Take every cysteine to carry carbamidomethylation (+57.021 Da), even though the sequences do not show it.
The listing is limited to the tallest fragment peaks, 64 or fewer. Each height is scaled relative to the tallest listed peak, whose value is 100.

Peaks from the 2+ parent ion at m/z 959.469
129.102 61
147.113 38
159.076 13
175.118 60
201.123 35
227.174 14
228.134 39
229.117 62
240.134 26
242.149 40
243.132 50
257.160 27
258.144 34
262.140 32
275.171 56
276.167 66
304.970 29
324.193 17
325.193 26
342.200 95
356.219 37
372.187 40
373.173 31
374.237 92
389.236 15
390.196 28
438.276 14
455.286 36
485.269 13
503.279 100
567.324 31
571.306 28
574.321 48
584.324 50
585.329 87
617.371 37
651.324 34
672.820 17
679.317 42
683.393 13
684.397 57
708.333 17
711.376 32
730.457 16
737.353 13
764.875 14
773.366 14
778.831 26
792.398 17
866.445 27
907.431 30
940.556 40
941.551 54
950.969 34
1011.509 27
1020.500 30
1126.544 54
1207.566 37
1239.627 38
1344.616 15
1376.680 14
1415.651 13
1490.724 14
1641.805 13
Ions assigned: {"y(1)-H2O": 129.10, "y(1)": 147.11, "a(2)": 159.08, "y(2)": 262.14, "y(3)-H2O": 372.19, "y(3)-NH3": 373.17, "y(3)": 390.20, "y(4)-H2O": 485.27, "y(4)": 503.28, "y(5)": 574.32, "b(12)++": 672.82, "b(6)": 679.32, "b(13)++": 708.33, "y(6)": 711.38, "y(13)-NH3++": 737.35, "b(14)++": 764.88, "b(7)": 792.40, "y(15)++": 866.45, "b(8)": 907.43, "parent-NH3++": 950.97, "y(9)": 1011.51, "y(10)": 1126.54, "b(11)": 1207.57, "y(11)": 1239.63, "b(12)": 1344.62, "y(12)": 1376.68, "b(13)": 1415.65, "y(13)": 1490.72}
First choice: ADLQNHLDTAQHALQDK
Assignment confidence: high, 99%
Chemical formula: C80H128N26O29
Monoisotopic mass: 1916.9341 Da

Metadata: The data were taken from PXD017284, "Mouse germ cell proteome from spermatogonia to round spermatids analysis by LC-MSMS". Organism: Mus musculus. Protein digestion was performed with trypsin. Tandem mass spectra were obtained on Q Exactive HF by means of HCD fragmentation.